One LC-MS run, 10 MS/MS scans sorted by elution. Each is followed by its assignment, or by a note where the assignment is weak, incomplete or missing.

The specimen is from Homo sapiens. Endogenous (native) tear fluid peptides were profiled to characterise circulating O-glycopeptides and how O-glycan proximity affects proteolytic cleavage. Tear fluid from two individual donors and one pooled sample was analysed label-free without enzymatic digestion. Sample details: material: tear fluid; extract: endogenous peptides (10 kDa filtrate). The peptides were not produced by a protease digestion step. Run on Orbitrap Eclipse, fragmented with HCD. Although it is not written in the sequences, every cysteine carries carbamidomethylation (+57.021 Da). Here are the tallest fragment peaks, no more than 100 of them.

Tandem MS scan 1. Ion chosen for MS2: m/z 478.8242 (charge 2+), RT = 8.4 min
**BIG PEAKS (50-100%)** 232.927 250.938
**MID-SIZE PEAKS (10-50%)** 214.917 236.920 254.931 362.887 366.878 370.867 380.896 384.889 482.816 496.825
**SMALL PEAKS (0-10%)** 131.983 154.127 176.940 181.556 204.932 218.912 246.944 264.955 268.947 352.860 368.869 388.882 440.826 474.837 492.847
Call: none found

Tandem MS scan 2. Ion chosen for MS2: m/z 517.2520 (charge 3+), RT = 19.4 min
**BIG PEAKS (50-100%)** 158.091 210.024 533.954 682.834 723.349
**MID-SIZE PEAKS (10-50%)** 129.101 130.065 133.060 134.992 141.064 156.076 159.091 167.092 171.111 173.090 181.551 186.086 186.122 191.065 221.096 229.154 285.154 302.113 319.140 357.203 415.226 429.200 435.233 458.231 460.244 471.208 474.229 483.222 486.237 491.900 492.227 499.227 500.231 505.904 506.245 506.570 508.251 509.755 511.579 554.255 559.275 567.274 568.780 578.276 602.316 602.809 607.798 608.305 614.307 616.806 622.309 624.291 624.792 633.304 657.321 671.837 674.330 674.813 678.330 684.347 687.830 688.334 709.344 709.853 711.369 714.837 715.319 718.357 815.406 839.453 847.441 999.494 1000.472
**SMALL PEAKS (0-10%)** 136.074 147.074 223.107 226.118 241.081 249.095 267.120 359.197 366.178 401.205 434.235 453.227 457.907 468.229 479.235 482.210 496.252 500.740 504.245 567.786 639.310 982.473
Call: NAVEHCKRHVWN, probability 0.99
Molecular formula: C66H100N24O18S | Bonds covered: 9 of 11
Peak assignments: [(133.060, "y1"), (158.091, "a2"), (159.091, "W immonium"), (186.086, "b2"), (285.154, "b3"), (302.113, "y2-NH3"), (319.140, "y2"), (366.178, "internal-VEH"), (479.235, "y11^3+"), (511.579, "parent-NH3^3+"), (568.780, "y8^2+"), (607.798, "b10-NH3^2+"), (624.291, "y9-H2O^2+"), (624.792, "y9-NH3^2+"), (633.304, "y9^2+"), (674.330, "y10-NH3^2+"), (682.834, "y10^2+"), (709.344, "b11^2+"), (709.853, "y11-NH3^2+"), (711.369, "y5"), (718.357, "y11^2+"), (839.453, "y6"), (982.473, "y7-NH3"), (999.494, "y7")]

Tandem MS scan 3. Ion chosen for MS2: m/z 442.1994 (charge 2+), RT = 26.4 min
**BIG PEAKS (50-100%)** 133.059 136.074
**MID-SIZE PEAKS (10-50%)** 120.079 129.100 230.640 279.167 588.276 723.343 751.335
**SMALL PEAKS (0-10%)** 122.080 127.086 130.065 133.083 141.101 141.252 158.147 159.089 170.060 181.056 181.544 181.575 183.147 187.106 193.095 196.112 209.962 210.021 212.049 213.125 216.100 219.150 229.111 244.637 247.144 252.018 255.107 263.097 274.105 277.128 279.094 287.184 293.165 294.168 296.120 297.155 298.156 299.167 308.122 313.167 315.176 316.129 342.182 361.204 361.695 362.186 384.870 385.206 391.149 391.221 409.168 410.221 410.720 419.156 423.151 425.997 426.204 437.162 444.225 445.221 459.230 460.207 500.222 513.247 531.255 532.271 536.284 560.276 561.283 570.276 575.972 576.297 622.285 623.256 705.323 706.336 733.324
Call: KWESGYN, probability 0.70
Peak assignments: [(133.059, "y1"), (136.074, "Y immonium"), (159.089, "W immonium"), (279.094, "y2-NH3"), (287.184, "a2"), (296.120, "y2"), (298.156, "b2-NH3"), (308.122, "internal-SGY"), (315.176, "b2"), (316.129, "internal-WE"), (423.151, "y4-NH3"), (426.204, "b3-H2O"), (437.162, "internal-ESGY"), (444.225, "b3"), (513.247, "b4-H2O"), (531.255, "b4"), (560.276, "a5"), (570.276, "b5-H2O"), (588.276, "b5"), (723.343, "a6"), (733.324, "b6-H2O"), (751.335, "b6")]

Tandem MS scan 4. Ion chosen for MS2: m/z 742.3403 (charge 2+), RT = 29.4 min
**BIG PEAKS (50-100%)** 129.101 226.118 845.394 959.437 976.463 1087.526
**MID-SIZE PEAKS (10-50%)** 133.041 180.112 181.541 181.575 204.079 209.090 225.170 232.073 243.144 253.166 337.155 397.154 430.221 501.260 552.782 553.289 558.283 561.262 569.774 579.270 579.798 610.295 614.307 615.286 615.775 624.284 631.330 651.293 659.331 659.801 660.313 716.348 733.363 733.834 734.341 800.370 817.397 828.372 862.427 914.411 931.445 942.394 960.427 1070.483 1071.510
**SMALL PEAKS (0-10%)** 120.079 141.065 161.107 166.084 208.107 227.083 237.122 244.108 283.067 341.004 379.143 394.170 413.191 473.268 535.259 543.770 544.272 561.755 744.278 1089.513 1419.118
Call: RLCAGTGENKCAF, probability 0.99
Molecular formula: C60H98N20O20S2 | Bonds covered: 10 of 12
Peak assignments: [(120.079, "F immonium"), (133.041, "C(cam) immonium"), (166.084, "y1"), (204.079, "internal-CA-CO"), (232.073, "internal-CA"), (237.122, "y2"), (243.144, "internal-NK"), (253.166, "b2-NH3"), (379.143, "y3-H2O"), (397.154, "y3"), (413.191, "b3-NH3"), (430.221, "b3"), (473.268, "a4"), (501.260, "b4"), (535.259, "b10-H2O^2+"), (544.272, "b10^2+"), (558.283, "b5"), (615.286, "b11-H2O^2+"), (615.775, "b11-NH3^2+"), (624.284, "b11^2+"), (631.330, "a6"), (651.293, "b12-NH3^2+"), (659.331, "b6"), (659.801, "b12^2+"), (716.348, "b7"), (733.834, "parent-NH3^2+"), (734.341, "parent-NH3^2+ M+1"), (817.397, "a8"), (828.372, "b8-NH3"), (845.394, "b8"), (931.445, "a9"), (942.394, "b9-NH3"), (959.437, "b9"), (1070.483, "b10-NH3"), (1087.526, "b10")]

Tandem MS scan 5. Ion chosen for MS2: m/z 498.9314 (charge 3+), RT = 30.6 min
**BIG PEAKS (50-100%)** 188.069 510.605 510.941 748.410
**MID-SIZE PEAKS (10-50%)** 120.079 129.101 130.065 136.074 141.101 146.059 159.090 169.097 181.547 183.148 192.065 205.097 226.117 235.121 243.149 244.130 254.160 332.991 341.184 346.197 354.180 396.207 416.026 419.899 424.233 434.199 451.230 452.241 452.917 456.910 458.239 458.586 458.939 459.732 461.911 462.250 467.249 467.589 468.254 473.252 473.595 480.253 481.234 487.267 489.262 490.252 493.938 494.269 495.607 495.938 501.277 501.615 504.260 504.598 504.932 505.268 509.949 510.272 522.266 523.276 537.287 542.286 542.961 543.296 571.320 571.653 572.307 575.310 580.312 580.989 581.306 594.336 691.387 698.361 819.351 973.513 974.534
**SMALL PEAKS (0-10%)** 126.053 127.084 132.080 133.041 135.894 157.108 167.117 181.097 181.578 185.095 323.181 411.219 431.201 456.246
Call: APPAGQPQGPPRPPQ, probability 0.99
Molecular formula: C66H103N21O19 | Bonds covered: 7 of 14
Peak assignments: [(141.101, "a2"), (169.097, "b2"), (226.117, "y2-H2O"), (244.130, "y2"), (341.184, "y3"), (346.197, "y6^2+"), (480.253, "y4-NH3"), (487.267, "y9^2+"), (494.269, "a6"), (504.260, "b6-H2O"), (522.266, "b6"), (594.336, "y5"), (691.387, "y6"), (748.410, "y7"), (973.513, "y9")]

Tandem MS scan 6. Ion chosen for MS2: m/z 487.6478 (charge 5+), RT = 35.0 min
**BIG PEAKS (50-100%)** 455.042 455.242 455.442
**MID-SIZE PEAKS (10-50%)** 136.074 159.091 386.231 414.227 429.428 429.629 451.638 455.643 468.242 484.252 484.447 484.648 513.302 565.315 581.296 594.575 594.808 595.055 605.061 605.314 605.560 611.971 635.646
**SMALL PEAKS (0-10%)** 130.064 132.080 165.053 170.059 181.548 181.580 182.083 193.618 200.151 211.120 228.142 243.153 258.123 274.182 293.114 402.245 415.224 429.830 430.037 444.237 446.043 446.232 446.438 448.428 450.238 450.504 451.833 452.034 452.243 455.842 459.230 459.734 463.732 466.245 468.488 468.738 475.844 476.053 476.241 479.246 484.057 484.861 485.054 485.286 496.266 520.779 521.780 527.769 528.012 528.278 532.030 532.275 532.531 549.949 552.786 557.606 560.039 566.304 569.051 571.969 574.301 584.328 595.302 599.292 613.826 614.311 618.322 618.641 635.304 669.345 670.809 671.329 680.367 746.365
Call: RAWVAWRNRCQNRDVRQY, probability 0.90
Molecular formula: C104H160N40O27S | Bonds covered: 8 of 17
Peak assignments: [(136.074, "Y immonium"), (159.091, "W immonium"), (182.083, "y1"), (200.151, "a2"), (211.120, "b2-NH3"), (228.142, "b2"), (293.114, "y2-NH3"), (386.231, "a3"), (414.227, "b3"), (455.242, "b7-NH3^2+"), (466.245, "y3"), (484.057, "parent-H2O^5+"), (484.252, "parent-NH3^5+"), (496.266, "b4-NH3"), (513.302, "b4"), (520.779, "b8^2+"), (565.315, "y4"), (584.328, "b5"), (746.365, "y11-NH3^2+")]

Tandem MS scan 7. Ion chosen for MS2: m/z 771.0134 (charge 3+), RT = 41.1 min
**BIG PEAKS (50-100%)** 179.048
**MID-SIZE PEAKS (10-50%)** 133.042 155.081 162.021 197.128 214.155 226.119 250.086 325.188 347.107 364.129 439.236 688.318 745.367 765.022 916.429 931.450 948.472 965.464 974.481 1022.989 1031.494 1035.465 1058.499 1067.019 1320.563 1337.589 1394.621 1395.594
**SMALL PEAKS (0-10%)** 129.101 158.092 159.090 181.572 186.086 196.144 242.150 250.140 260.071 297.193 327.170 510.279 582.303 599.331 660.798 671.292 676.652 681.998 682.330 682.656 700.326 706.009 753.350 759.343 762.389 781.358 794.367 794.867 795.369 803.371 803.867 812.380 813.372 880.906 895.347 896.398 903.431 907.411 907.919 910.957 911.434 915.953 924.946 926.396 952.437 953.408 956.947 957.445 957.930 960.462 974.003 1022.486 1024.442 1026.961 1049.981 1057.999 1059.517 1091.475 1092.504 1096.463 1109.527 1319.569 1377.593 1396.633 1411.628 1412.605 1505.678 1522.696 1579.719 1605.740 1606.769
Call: QINSRYWCNDGKTPGAVNAC, probability 0.99
Molecular formula: C96H147N31O32S2 | Bonds covered: 12 of 19
Peak assignments: [(159.090, "W immonium"), (179.048, "y1"), (214.155, "a2"), (226.119, "internal-PGA"), (242.150, "b2"), (250.086, "y2"), (325.188, "internal-PGAV"), (327.170, "internal-TPGA"), (347.107, "y3-NH3"), (364.129, "y3"), (439.236, "internal-PGAVN"), (582.303, "b5-NH3"), (599.331, "b5"), (671.292, "y7-NH3"), (688.318, "y7"), (745.367, "b6-NH3"), (753.350, "b12-NH3^2+"), (762.389, "b6"), (765.022, "parent-H2O^3+"), (803.371, "b13-H2O^2+"), (803.867, "b13-NH3^2+"), (812.380, "b13^2+"), (880.906, "b15-NH3^2+"), (916.429, "b16-NH3^2+"), (924.946, "b16^2+"), (926.396, "y16-NH3^2+"), (931.450, "b7-NH3"), (948.472, "b7"), (957.445, "y10-NH3"), (965.464, "b17-H2O^2+"), (974.481, "y10"), (1022.486, "b18-H2O^2+"), (1022.989, "b18-NH3^2+"), (1026.961, "y18-NH3^2+"), (1031.494, "b18^2+"), (1035.465, "y18^2+"), (1057.999, "b19-H2O^2+"), (1058.499, "b19-NH3^2+"), (1067.019, "b19^2+"), (1091.475, "b8-NH3"), (1319.569, "b10-H2O"), (1320.563, "b10-NH3"), (1337.589, "b10"), (1377.593, "b11-NH3"), (1394.621, "b11"), (1505.678, "b12-NH3"), (1522.696, "b12"), (1605.740, "b13-H2O")]

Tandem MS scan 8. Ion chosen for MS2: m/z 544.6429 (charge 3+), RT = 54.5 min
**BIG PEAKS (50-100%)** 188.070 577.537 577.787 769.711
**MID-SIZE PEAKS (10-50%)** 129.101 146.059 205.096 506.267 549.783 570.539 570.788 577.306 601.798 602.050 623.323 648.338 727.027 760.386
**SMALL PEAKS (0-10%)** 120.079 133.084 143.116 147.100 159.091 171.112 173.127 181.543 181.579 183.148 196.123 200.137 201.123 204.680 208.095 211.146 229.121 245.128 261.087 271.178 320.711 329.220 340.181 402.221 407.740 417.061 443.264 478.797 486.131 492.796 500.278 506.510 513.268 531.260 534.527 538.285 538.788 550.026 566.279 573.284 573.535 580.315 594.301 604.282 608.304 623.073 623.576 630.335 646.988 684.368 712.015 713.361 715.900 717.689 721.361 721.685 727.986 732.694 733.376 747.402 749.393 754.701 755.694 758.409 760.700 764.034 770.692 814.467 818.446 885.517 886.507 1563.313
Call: KFKAPLEAVAAKMEV, probability 0.90
Molecular formula: C75H126N18O20S | Bonds covered: 5 of 14
Peak assignments: [(120.079, "F immonium"), (229.121, "y2-H2O"), (407.740, "b7^2+"), (443.264, "b8^2+"), (492.796, "b9^2+"), (506.267, "y4"), (577.306, "y5"), (630.335, "y6-H2O"), (648.338, "y6"), (747.402, "y7"), (814.467, "b7"), (818.446, "y8"), (885.517, "b8")]

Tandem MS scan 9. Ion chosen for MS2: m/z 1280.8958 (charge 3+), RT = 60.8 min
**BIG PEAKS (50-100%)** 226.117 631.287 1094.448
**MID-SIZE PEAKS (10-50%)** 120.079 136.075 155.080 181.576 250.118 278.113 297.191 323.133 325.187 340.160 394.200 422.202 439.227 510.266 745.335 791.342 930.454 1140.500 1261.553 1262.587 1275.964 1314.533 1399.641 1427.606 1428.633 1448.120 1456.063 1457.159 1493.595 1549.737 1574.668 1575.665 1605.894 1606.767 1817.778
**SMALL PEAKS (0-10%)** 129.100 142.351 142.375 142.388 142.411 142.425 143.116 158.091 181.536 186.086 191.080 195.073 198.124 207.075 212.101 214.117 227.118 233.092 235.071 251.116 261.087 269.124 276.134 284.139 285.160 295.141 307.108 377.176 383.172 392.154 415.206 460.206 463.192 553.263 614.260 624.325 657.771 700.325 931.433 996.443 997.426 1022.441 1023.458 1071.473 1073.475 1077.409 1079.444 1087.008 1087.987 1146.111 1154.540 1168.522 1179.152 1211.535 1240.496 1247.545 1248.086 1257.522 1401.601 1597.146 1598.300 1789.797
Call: no peptide assigned

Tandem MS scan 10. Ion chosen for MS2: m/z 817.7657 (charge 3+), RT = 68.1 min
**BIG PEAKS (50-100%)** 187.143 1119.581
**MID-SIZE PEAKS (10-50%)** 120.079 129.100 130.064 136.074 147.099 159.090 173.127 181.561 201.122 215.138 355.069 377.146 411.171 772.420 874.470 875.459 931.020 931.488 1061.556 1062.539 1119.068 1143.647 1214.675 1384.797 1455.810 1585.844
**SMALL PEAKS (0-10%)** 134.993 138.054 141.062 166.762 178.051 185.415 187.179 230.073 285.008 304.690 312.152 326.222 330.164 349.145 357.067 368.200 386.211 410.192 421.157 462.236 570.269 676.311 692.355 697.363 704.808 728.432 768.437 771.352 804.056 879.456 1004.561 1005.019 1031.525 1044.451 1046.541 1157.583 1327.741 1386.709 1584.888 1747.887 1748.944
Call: TLDGGFIYEAGLAPYKLRPVAAE, probability 0.90
Molecular formula: C114H175N27O33 | Bonds covered: 10 of 22
Peak assignments: [(120.079, "F immonium"), (136.074, "Y immonium"), (187.143, "a2"), (215.138, "b2"), (312.152, "b3-H2O"), (330.164, "b3"), (377.146, "internal-DGGF"), (728.432, "y14^2+"), (874.470, "y16^2+"), (931.020, "y17^2+"), (1004.561, "y18^2+"), (1061.556, "y20^2+"), (1119.068, "y21^2+"), (1143.647, "y10"), (1214.675, "y11"), (1384.797, "y13"), (1455.810, "y14"), (1584.888, "y15")]